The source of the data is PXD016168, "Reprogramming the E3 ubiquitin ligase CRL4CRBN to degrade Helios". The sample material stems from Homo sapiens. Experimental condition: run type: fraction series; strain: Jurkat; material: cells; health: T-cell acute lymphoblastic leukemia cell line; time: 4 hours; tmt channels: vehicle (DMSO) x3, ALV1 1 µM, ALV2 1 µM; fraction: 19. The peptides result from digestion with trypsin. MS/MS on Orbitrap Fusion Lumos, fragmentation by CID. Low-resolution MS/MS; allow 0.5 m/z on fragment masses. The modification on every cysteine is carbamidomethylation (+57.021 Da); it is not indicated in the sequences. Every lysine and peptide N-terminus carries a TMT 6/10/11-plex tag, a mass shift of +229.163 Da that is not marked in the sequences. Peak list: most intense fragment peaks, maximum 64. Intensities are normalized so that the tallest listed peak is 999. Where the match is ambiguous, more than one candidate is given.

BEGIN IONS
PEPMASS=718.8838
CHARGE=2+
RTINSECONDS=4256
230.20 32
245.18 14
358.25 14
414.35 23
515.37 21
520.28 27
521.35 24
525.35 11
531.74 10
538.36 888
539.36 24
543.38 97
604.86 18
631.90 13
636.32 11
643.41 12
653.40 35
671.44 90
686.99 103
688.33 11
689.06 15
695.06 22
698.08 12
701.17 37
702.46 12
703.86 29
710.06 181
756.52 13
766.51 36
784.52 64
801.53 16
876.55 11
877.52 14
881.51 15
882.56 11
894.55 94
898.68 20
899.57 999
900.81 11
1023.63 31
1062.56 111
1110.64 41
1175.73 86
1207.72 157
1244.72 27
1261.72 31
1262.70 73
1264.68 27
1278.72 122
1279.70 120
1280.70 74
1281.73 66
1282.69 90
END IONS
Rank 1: PSEQLDYLSR
Assignment confidence: 0.99
Competing matches: none
Mods: only the fixed ones | Theoretical neutral mass: 1435.7510 Da | Precursor mass error: +1.4 ppm | Intensity explained: 70% | Bond coverage: 9 of 9 | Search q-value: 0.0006 | Species: Homo sapiens | Precursor neutral mass: 1435.753 Da | Order not shown by the fragments: none
Peak assignments: y4 at 538.36, y7 +QLD at 894.55, y8 +E at 1023.63, y9 +S at 1110.64, b2 +PS at 414.35, b3 +E at 543.38, b4 +Q at 671.44, b5 +L at 784.52, b6 +D at 899.57, b7 +Y at 1062.56, b8 +L at 1175.73, b9 +S at 1262.70, y4-H2O at 520.28, y7-H2O at 876.55, b3-H2O at 525.35, b6-H2O at 881.51, b9-H2O at 1244.72, a3 at 515.37, p-H2O++ at 710.06, y4 isotope at 539.36